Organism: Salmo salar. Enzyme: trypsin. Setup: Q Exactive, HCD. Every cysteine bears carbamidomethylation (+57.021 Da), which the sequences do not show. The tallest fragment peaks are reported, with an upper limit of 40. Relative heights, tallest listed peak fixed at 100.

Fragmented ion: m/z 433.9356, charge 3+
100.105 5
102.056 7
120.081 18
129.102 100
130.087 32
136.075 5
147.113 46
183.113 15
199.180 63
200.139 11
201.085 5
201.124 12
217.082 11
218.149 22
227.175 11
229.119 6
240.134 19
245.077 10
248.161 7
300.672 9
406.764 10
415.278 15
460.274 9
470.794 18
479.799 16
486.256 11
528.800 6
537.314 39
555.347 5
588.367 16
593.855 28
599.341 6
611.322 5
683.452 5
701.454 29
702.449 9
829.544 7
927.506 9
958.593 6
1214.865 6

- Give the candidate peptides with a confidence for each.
  1. LLDEKIKELAK | near certain

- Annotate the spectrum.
  102.056 Imm-E, 129.102 y1-H2O, 130.087 y1-NH3, 147.113 y1, 199.180 a2, 200.139 y2-H2O, 201.124 y2-NH3, 217.082 internal DE-CO, 218.149 y2, 227.175 b2, 229.119 internal LD, 245.077 internal DE, 406.764 y7-NH3²⁺, 415.278 y7²⁺, 460.274 y4, 470.794 y8-H2O²⁺, 479.799 y8²⁺, 486.256 internal LDEK, 528.800 y9-NH3²⁺, 537.314 y9²⁺, 588.367 y5, 593.855 y10²⁺, 599.341 b5, 683.452 y6-H2O, 701.454 y6, 829.544 y7, 958.593 y8

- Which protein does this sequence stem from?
  Leucine-rich repeat-containing protein DDB_G0290503 isoform X1 (LOC106569441, A0ABM3CUI0), residues 833 to 843.

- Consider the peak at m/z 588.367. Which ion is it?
  Assignment for m/z 588.367: y5, i.e. the last 5 residues (KELAK), charge 1+.